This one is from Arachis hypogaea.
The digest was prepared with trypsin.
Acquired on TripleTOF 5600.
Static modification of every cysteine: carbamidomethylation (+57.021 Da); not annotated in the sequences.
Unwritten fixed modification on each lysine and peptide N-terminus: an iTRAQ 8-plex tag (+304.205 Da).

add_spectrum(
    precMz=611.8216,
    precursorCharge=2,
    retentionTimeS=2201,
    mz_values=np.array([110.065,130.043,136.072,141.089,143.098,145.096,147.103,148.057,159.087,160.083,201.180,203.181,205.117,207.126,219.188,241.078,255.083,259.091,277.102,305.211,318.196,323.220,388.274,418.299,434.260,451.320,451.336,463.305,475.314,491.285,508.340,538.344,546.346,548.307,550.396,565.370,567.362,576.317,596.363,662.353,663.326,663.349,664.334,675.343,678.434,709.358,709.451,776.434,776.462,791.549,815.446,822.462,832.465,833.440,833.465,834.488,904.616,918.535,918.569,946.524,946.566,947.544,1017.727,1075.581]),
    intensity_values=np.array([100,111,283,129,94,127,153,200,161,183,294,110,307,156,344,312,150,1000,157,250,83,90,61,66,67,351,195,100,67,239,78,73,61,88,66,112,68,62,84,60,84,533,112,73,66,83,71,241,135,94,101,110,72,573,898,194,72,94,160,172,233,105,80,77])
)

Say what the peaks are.
y1 +E 148.057, y2 +E 277.102, b1 +W 491.285, b2 +G 548.307, b3 +D 663.349, b4 +L 776.434, b5 +G 833.440, b6 +I 946.524, b7 +E 1075.581, y2-H2O 259.091, b5-H2O 815.446, a1 463.305, a6 918.535, cleaved tag 305.211

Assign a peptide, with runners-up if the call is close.
  WGDLGIEE 0.99

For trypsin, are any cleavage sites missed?
There are none.

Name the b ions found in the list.
b1, b2, b3, b4, b5, b6 and b7.